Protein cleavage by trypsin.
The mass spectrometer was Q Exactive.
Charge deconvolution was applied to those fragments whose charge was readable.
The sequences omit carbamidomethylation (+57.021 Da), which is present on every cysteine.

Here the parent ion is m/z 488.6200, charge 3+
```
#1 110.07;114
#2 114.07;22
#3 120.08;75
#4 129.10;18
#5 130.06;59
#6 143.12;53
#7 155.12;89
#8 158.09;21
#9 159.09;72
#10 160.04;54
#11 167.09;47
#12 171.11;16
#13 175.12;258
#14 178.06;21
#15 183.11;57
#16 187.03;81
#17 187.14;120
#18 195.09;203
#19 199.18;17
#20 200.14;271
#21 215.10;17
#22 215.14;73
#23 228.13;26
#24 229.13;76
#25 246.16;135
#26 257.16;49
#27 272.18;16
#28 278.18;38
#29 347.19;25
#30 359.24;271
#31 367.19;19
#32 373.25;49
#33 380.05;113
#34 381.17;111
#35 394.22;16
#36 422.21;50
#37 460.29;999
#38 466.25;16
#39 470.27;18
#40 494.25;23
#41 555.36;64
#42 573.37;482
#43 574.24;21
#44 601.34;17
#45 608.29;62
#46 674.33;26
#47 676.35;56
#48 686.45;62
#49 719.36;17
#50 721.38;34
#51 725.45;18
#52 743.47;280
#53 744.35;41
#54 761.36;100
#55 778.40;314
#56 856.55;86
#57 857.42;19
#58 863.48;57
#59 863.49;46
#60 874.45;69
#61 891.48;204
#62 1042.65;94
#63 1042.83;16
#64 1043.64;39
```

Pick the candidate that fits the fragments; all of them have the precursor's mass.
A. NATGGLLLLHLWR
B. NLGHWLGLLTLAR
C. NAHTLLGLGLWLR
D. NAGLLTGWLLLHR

Candidate B, NLGHWLGLLTLAR. Matching the b and y ions to the spectrum gives 1 for A, 15 for B, 1 for C and 1 for D.

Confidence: firm, 99%
Fragment annotation: 460.29 = y4+; 573.37 = y5+; 778.40 = b7+; 743.47 = y7+; 200.14 = a2+; 359.24 = y3+; 175.12 = y1+; 891.48 = b8+; 195.09 = internal GH; 246.16 = y2+; 187.14 = internal LT-CO; 110.07 = H immonium; 381.17 = internal GHW; 761.36 = b7-NH3+; 1042.65 = y9+; 856.55 = y8+; 229.13 = y2-NH3+; 215.14 = internal LT; 159.09 = W immonium; 874.45 = b8-NH3+; 555.36 = y5-H2O+; 608.29 = b5+; 686.45 = y6+; 863.48 = a8+; 143.12 = internal LG-CO; 422.21 = b4+; 257.16 = a3+; 167.09 = internal GH-CO; 278.18 = y5-H2O++; 721.38 = b6+; 228.13 = b2+; 494.25 = internal LGHW; 158.09 = y1-NH3+; 470.27 = internal WLGL; 725.45 = y7-H2O+; 601.34 = b11-NH3++; 394.22 = a4+; 171.11 = internal LG